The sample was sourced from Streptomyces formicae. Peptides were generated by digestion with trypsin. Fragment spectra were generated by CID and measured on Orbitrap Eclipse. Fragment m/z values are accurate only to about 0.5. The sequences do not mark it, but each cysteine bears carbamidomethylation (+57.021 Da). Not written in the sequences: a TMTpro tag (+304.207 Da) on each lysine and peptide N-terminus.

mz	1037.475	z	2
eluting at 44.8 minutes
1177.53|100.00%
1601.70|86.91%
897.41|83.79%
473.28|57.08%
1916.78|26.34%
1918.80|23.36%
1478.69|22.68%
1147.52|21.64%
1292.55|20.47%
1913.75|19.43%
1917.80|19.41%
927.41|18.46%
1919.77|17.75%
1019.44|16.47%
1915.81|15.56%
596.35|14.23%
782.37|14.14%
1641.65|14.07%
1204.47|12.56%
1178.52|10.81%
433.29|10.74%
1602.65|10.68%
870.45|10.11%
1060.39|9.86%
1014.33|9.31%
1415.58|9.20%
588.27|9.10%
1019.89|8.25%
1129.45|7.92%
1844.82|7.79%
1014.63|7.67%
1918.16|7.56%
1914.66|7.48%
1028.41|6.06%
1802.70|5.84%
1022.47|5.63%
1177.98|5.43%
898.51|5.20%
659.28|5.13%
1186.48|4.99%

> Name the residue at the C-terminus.
The residue is arginine (R).

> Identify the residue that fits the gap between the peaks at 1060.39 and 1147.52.
Taking the difference yields 87.13, in agreement with serine (S), residue mass 87.03.

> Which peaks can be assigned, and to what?
y(5) 473.28, y(6) +D 588.27, y(7) +A 659.28, y(9) +PN 870.45, y(10) +G 927.41, y(11) +S 1014.33, y(12) +Y 1177.53, y(13) +D 1292.55, y(15) +GE 1478.69, y(16) +Y 1641.65, b(2) +GA 433.29, b(3) +Y 596.35, b(5) +GE 782.37, b(6) +D 897.41, b(7) +Y 1060.39, b(8) +S 1147.52, b(9) +G 1204.47, b(11) +PN 1415.58, b(13) +AD 1601.70, b(16) +GGS 1802.70, b(8)-H2O 1129.45, b(9)-H2O 1186.48, precursor-H2O 2+ 1028.41, b(6) 13C 898.51, b(13) 13C 1602.65

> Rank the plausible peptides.
GAYGEDYSGPNADGGSPR
Confidence in the match: 0.99